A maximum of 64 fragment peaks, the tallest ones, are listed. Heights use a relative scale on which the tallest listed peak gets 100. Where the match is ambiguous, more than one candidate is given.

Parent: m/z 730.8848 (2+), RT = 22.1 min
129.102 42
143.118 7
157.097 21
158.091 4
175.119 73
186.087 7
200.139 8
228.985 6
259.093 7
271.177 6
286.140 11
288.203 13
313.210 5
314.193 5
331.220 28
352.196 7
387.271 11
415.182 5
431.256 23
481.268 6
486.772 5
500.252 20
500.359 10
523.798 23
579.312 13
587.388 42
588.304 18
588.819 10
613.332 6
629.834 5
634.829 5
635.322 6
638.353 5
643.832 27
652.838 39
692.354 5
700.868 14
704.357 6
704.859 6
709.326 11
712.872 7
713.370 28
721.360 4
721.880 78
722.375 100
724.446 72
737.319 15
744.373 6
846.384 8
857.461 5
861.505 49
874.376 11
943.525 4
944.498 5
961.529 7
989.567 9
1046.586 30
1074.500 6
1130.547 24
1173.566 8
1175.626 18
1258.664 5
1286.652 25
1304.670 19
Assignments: 175.119 -> y1 +R; 288.203 -> y2 +L; 387.271 -> y3 +V; 500.359 -> y4 +L; 587.388 -> y5 +S; 724.446 -> y6 +H; 861.505 -> y7 +H; 431.256 -> y7++; 989.567 -> y8 +Q; 1046.586 -> y9 +G; 523.798 -> y9++; 1175.626 -> y10 +E; 1304.670 -> y11 +E; 652.838 -> y11++; 157.097 -> b2 +GV; 286.140 -> b3 +E; 415.182 -> b4 +E; 737.319 -> b7 +GQH; 874.376 -> b8 +H; 1074.500 -> b10 +SL; 1173.566 -> b11 +V; 1286.652 -> b12 +L; 643.832 -> b12++; 158.091 -> y1-NH3; 271.177 -> y2-NH3; 486.772 -> y8-NH3++; 579.312 -> y10-H2O++; 634.829 -> b12-H2O++; 129.102 -> a2; 709.326 -> a7; 846.384 -> a8; 721.880 -> p-H2O++; 722.375 -> p-NH3++; 186.087 -> int(GQ); 259.093 -> int(EE)
Interpretation: GVEEGQHHSLVLR (high, 99%)
Monoisotopic mass: 1459.7532 Da | Error: +1.3 ppm | Neutral mass: 1459.755 Da | Residues whose order the peaks leave open: G1-V2

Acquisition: Sample conditions: organism: Metallosphaera javensis; material: whole cells; treatment: none (host monoculture). Protease: trypsin. Fragmentation was carried out by HCD, with Orbitrap Exploris 480 as the instrument.